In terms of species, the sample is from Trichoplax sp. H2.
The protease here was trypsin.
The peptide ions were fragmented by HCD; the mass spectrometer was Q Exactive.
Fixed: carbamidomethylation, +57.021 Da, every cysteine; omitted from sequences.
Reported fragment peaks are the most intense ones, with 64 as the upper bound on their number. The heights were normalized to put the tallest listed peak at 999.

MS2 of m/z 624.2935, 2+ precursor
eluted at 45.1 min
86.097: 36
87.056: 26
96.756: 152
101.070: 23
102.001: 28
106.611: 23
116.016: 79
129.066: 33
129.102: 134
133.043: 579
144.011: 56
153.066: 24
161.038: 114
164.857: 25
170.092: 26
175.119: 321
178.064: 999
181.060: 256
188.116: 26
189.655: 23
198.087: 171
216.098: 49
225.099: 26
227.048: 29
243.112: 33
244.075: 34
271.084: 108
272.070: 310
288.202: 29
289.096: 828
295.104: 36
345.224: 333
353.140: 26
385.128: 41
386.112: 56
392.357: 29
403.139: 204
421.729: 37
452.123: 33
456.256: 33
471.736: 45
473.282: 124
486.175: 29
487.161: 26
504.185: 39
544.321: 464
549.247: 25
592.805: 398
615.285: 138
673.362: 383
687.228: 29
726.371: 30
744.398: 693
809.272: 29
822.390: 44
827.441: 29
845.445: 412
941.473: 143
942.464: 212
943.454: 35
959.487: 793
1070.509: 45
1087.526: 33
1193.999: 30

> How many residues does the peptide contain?
Residue count: 11.

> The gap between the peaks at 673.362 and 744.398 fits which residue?
The separation is 71.036, consistent with alanine (A) at residue mass 71.037.

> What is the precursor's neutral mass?
1246.572 Da, the result of (m/z minus 1.00728) times 2.

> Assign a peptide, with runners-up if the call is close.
{"CQNTAEAQGIR": 0.99}

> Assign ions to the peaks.
mz,ion
86.10,Imm-L/I
87.06,Imm-N
101.07,Imm-Q
133.04,a1
175.12,y1
198.09,internal NT-H2O
216.10,internal NT
271.08,b2-H2O
272.07,b2-NH3
288.20,y2
289.10,b2
345.22,y3
385.13,b3-H2O
386.11,b3-NH3
403.14,b3
456.26,y4-NH3
471.74,y9-NH3 2+
473.28,y4
486.18,b4-H2O
487.16,b4-NH3
504.19,b4
544.32,y5
615.29,prec-H2O 2+
673.36,y6
744.40,y7
827.44,y8-H2O
845.45,y8
941.47,y9-H2O
942.46,y9-NH3
959.49,y9

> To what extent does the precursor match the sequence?
Calculated m/z: 624.2935; error: 0.0 ppm.

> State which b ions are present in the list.
b2, b3 and b4.

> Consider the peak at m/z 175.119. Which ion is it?
The ion at m/z 175.119 is y1, corresponding to the last residue (R), charge 1+.

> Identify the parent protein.
Thioredoxin-like protein 1 (TRIADDRAFT_30625, B3S7S6, Trichoplax adhaerens), residues 67 to 77.